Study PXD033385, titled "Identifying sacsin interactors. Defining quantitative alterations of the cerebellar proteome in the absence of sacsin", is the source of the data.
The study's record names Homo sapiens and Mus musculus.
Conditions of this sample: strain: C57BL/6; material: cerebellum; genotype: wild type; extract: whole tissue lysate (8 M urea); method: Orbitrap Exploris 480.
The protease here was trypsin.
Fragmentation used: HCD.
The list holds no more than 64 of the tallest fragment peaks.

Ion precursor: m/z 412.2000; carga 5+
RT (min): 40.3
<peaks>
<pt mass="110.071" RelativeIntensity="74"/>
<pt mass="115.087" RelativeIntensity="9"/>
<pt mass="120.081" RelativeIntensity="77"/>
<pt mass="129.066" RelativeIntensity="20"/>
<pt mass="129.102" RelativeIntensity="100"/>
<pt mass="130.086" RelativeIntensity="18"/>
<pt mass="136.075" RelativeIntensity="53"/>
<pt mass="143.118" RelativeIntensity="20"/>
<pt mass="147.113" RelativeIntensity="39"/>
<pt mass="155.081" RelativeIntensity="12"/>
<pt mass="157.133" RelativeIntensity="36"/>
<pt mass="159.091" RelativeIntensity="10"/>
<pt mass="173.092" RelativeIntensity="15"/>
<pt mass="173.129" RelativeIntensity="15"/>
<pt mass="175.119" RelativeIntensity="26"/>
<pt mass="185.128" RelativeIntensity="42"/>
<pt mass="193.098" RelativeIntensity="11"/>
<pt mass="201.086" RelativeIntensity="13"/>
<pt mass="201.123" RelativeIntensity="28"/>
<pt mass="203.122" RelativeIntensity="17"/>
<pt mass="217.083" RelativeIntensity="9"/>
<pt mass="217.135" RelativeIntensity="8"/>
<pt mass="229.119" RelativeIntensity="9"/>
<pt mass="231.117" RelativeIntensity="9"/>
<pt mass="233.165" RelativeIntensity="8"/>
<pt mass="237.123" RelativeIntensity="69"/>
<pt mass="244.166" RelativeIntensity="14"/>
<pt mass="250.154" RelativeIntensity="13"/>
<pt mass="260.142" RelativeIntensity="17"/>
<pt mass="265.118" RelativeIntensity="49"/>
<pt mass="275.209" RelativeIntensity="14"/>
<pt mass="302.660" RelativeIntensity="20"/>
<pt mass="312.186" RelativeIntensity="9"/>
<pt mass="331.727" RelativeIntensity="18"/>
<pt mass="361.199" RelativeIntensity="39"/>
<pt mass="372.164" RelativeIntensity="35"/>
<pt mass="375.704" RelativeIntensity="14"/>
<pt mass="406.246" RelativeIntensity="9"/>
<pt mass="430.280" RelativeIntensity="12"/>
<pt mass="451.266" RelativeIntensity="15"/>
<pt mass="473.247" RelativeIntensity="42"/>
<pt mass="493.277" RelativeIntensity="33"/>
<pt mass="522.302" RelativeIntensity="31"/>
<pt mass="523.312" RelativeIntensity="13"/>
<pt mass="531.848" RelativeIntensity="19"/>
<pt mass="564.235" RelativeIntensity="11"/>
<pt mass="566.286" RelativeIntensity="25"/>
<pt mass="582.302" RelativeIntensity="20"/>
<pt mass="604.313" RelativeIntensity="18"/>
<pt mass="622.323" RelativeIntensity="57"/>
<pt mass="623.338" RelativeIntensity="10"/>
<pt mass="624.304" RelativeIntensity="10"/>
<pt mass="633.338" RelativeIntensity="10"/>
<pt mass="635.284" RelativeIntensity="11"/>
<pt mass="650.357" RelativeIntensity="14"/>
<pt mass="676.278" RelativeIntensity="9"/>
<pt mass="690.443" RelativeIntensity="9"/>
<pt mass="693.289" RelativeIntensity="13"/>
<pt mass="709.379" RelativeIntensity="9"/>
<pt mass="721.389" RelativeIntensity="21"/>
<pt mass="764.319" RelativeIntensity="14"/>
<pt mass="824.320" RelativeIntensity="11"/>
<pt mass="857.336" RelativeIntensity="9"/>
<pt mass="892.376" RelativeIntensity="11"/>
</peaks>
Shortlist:
* LAEQAERYDEMVESMKK: 0.90
Chemical formula: C86H141N23O31S2 | Precursor mass error: +1.5 ppm | Explained intensity: 35% | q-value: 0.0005
What each peak is: y1-H2O+ (129.102); y1-NH3+ (130.086); Imm-Y (136.075); y1+ (147.113); a2+ (157.133); b2+ (185.128); y2+ (275.209); y5-H2O++ (302.660); y6++ (361.199); y3+ (406.246); y4+ (493.277); y5-H2O+ (604.313); y5+ (622.323); b6-H2O+ (624.304); y6+ (721.389)